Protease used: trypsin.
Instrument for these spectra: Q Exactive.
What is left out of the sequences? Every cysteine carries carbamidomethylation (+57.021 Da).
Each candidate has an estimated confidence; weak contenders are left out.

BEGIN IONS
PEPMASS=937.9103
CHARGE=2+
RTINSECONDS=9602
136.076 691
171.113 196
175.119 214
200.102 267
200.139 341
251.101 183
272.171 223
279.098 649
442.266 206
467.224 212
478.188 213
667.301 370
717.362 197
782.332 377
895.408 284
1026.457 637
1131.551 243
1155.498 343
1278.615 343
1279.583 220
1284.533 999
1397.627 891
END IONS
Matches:
- YDAQLEEMLDEAYER | 99%
Mods: none | Formula: C80H119N19O31S | Monoisotopic mass: 1873.8040 Da | Matched intensity: 76% | Bonds covered: 10 of 14 | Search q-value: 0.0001
Peak identities: y1+ at 175.119, y3+ at 467.224, y5+ at 667.301, y6+ at 782.332, y7+ at 895.408, y8+ at 1026.457, y9+ at 1155.498, y10+ at 1284.533, y11+ at 1397.627, b2+ at 279.098, b4+ at 478.188, a2+ at 251.101, internal-AQ at 200.102, imm. Y at 136.076